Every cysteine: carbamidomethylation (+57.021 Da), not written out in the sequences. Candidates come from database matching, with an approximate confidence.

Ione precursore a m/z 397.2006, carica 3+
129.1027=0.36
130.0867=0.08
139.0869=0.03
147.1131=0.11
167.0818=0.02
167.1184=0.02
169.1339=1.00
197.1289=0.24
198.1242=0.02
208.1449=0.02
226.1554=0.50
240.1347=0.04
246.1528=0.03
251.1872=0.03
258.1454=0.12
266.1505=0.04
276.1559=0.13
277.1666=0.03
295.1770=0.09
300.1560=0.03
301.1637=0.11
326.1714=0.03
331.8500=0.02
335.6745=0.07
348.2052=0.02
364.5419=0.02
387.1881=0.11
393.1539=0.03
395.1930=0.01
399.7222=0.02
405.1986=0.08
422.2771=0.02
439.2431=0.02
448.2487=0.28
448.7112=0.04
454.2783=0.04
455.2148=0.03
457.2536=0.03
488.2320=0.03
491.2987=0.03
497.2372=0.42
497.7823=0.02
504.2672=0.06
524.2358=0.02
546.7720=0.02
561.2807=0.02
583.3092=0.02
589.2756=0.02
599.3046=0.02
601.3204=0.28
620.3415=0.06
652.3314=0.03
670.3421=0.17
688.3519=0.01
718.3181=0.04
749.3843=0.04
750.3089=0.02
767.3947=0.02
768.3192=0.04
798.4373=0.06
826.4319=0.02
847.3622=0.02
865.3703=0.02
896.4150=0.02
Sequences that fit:
1. LKETEKS[Phospho]FK, probability 60%
2. LKETES[Phospho]KFK, probability 35%
The peaks leave doubt about the order of one residue pair.
Matched peaks, taking the likeliest candidate: 147.1131 -> y1, 589.2756 -> y4, 718.3181 -> y5, 601.3204 -> b5, 301.1637 -> b5^2+, 896.4150 -> b7, 448.7112 -> b7^2+, 129.1027 -> y1-18, 130.0867 -> y1-17, 491.2987 -> y4-98, 246.1528 -> y4-98^2+, 620.3415 -> y5-98, 583.3092 -> b5-18, 798.4373 -> b7-98, 399.7222 -> b7-98^2+, 364.5419 -> precursor-98^3+

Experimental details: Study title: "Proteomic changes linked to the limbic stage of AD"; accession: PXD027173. Source organism: Homo sapiens. The sample: material: brain tissue, hippocampal formation; clinical group: Alzheimer's disease (Braak stage III-IV); extract: Fe(III)-IMAC phosphopeptide enrichment. Protease: trypsin. Mass spectrometer Q Exactive HF, fragmentation HCD.